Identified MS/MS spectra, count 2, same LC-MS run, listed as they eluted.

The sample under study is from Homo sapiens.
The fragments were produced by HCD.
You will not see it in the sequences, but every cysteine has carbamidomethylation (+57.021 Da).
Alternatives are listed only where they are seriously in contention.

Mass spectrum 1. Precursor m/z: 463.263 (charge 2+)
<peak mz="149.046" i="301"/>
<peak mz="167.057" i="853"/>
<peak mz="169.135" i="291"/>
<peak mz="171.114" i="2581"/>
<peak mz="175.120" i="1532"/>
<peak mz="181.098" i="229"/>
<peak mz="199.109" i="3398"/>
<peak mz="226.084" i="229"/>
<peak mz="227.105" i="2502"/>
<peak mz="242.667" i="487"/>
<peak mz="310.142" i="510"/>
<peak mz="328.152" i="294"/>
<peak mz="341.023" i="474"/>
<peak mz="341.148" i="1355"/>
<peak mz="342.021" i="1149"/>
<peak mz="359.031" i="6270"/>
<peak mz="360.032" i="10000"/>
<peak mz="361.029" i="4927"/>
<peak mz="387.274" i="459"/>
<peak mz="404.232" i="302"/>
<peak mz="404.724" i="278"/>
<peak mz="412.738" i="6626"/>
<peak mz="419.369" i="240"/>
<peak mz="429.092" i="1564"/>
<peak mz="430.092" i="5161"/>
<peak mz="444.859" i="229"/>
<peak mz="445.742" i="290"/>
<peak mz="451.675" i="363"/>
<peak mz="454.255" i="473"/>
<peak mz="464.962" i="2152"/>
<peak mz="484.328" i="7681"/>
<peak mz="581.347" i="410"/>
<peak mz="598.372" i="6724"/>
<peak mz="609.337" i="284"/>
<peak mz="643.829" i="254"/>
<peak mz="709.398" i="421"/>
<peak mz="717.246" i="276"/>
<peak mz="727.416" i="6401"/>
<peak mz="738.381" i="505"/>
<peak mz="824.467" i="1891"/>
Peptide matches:
- TPENPVIR, probability 0.99
Peaks accounted for: 175.120 is y1 +R, 387.274 is y3 +VI, 484.328 is y4 +P, 242.667 is y4^2, 598.372 is y5 +N, 727.416 is y6 +E, 824.467 is y7 +P, 412.738 is y7^2, 199.109 is b2 +TP, 328.152 is b3 +E, 581.347 is y5-17, 709.398 is y6-18, 181.098 is b2-18, 310.142 is b3-18, 171.114 is a2, 454.255 is p-18^2, 227.105 is int PE, 341.148 is int PEN

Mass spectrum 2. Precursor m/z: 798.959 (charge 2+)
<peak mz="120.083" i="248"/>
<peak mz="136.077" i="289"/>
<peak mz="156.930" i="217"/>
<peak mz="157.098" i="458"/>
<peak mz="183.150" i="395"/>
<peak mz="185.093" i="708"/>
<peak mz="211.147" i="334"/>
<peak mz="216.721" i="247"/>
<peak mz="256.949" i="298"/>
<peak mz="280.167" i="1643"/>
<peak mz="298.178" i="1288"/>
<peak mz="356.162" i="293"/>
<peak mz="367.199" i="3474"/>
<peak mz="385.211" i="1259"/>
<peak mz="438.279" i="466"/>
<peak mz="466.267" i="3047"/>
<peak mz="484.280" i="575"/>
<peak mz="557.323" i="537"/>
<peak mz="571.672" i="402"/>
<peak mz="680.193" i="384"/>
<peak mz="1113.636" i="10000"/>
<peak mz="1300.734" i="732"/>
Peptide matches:
- SPISVPGGSALISNLGK, probability 0.90
Peaks accounted for: 1113.636 is y12, 557.323 is y12^2, 185.093 is b2 +SP, 298.178 is b3 +I, 385.211 is b4 +S, 484.280 is b5 +V, 280.167 is b3-18, 367.199 is b4-18, 466.267 is b5-18, 157.098 is a2, 183.150 is int PI-28, 211.147 is int PI